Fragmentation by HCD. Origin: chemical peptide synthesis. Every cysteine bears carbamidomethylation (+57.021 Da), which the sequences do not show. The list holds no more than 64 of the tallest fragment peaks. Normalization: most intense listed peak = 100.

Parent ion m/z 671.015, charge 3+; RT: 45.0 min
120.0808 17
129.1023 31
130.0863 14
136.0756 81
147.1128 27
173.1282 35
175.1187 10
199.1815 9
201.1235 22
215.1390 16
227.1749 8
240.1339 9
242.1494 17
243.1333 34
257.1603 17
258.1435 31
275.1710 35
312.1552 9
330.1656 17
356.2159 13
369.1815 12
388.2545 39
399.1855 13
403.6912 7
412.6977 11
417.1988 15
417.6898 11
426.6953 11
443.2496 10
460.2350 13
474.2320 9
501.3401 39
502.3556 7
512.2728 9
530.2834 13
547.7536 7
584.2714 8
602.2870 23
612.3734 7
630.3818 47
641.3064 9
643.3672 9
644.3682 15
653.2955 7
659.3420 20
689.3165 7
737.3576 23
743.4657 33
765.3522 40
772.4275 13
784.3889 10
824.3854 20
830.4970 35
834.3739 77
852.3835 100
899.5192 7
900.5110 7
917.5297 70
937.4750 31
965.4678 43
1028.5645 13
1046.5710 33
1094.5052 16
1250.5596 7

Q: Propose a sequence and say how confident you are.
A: {"GVRDSSYSLESSLELLQK": "99%"}

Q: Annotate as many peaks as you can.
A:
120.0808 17 ?
129.1023 31 a2
130.0863 14 y1-NH3
136.0756 81 Y immonium
147.1128 27 y1
173.1282 35 SL-CO internal
175.1187 10 ?
199.1815 9 LL-CO internal
201.1235 22 SL internal
215.1390 16 LE-CO internal
227.1749 8 LL internal
240.1339 9 ?
242.1494 17 LQ internal
243.1333 34 LE internal
257.1603 17 y2-H2O
258.1435 31 y2-NH3
275.1710 35 y2
312.1552 9 SLE-H2O internal
330.1656 17 SLE internal
356.2159 13 LEL internal
369.1815 12 ?
388.2545 39 y3
399.1855 13 ?
403.6912 7 ?
412.6977 11 ?
417.1988 15 SLES internal
417.6898 11 b8-H2O²⁺
426.6953 11 b8²⁺
443.2496 10 SLEL internal
460.2350 13 ?
474.2320 9 b9-H2O²⁺
501.3401 39 y4
502.3556 7 ?
512.2728 9 ?
530.2834 13 ?
547.7536 7 b10²⁺
584.2714 8 ?
602.2870 23 b6
612.3734 7 y5-H2O
630.3818 47 y5
641.3064 9 ?
643.3672 9 ?
644.3682 15 ?
653.2955 7 ?
659.3420 20 ?
689.3165 7 ?
737.3576 23 a7
743.4657 33 y6
765.3522 40 b7
772.4275 13 ?
784.3889 10 ?
824.3854 20 a8
830.4970 35 y7
834.3739 77 b8-H2O
852.3835 100 b8
899.5192 7 y8-H2O
900.5110 7 y8-NH3
917.5297 70 y8
937.4750 31 a9
965.4678 43 b9
1028.5645 13 y9-H2O
1046.5710 33 y9
1094.5052 16 b10
1250.5596 7 b12-H2O

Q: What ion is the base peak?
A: The identity of the m/z 852.3835 peak is b8: the first 8 residues (GVRDSSYS), charge 1+.

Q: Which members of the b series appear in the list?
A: b6, b7, b8, b9 and b10.

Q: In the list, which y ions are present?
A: y1, y2, y3, y4, y5, y6, y7, y8 and y9.